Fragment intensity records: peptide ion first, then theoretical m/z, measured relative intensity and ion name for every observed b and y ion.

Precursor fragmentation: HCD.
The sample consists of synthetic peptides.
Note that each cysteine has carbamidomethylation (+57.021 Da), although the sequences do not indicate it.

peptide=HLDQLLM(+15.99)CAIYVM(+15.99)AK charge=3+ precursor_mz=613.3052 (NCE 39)
147.113/20 y1
218.150/12 y2
247.622/2 b4++
251.150/26 b2
304.164/3 b5++
360.706/9 b6++
365.185/29 y3
366.177/14 b3
434.223/8 b7++
464.254/20 y4
494.236/61 b4
607.320/100 b5
627.317/31 y5
720.404/54 b6
740.401/17 y6
811.438/6 y7
867.439/11 b7
971.469/7 y8
1098.507/2 b9

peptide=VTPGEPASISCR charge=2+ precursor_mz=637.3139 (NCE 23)
201.123/4 b2
395.697/1 y7++
484.240/2 b5
537.256/100 y10++
587.780/4 y11++
790.388/9 y7
1073.504/5 y10

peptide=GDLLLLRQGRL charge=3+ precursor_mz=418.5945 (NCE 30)
173.056/6 b2
286.140/7 b3
315.196/7 y5++
371.738/31 y6++
428.280/88 y7++
473.283/6 y4
484.822/100 y8++
541.364/40 y9++
598.877/2 y10++

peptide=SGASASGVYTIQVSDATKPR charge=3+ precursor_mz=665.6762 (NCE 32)
145.061/76 b2
175.119/9 y1
216.098/46 b3
272.172/36 y2
286.679/6 y5++
303.130/24 b4
374.167/8 b5
387.709/6 y7++
400.267/10 y3
437.243/4 y8++
501.314/9 y4
557.814/13 y10++
572.352/36 y5
608.338/16 y11++
617.289/5 b8
687.378/21 y6
689.870/39 y12++
739.404/5 y13++
767.915/16 y14++
774.410/97 y7
811.431/39 y15++
846.949/18 y16++
873.479/75 y8
890.465/23 y17++
1001.537/100 y9
1114.621/47 y10
1215.669/51 y11
1378.733/29 y12

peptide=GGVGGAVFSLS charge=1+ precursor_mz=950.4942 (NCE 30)
214.119/27 b3
219.134/9 y2
271.140/16 b4
328.162/14 b5
399.199/100 b6
453.234/55 y4
498.267/53 b7
645.336/27 b8
680.361/15 y7
732.367/17 b9
737.383/4 y8
845.452/13 b10

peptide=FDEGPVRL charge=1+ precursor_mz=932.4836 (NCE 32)
263.103/2 b2
288.203/2 y2
449.167/3 b4
484.324/3 y4
541.346/47 y5
645.288/2 b6
670.388/100 y6
801.389/6 b7

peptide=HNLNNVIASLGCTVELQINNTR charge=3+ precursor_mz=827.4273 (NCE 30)
175.119/25 y1
252.109/6 b2
276.167/21 y2
346.677/28 b6++
390.210/19 y3
403.219/38 b7++
438.738/9 b8++
482.254/19 b9++
504.252/61 y4
567.307/25 b11++
593.279/24 b5
617.337/55 y5
647.322/6 b12++
692.347/76 b6
745.395/65 y6
805.432/39 b7
858.479/58 y7
876.469/38 b8
963.501/31 b9
987.522/100 y8
1086.590/33 y9
1133.606/9 b11
1187.638/23 y10
1347.669/9 y11
1394.685/7 b13
1404.690/40 y12

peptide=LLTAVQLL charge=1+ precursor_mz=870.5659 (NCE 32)
132.102/35 y1
227.175/61 b2
245.186/9 y2
328.223/72 b3
373.245/30 y3
399.260/100 b4
472.313/9 y4
498.329/74 b5
626.387/59 b6
739.471/25 b7

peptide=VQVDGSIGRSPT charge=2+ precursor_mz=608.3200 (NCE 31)
120.066/16 y1
217.118/51 y2
228.134/100 b2
304.150/3 y3
327.203/10 b3
442.230/3 b4
517.273/28 y5
558.786/3 y11++
630.357/11 y6
717.389/8 y7
774.410/34 y8
889.437/57 y9
912.490/4 b9
988.506/85 y10
999.522/7 b10
1116.564/3 y11

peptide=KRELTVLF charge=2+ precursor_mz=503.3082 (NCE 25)
166.086/33 y1
279.170/41 y2
285.203/1 b2
364.227/21 b6++
378.239/1 y3
420.769/100 b7++
527.330/4 b4
628.378/9 b5
727.446/64 b6
840.530/38 b7
877.514/1 y7

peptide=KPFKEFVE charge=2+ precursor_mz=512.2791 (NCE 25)
148.060/43 y1
226.155/14 b2
247.129/17 y2
373.223/17 b3
389.218/7 b6++
394.197/1 y3
399.705/4 y6++
438.753/100 b7++
448.232/47 y7++
501.318/7 b4
523.240/2 y4
630.361/8 b5
651.335/12 y5
777.429/18 b6
798.403/20 y6
876.498/34 b7
895.456/92 y7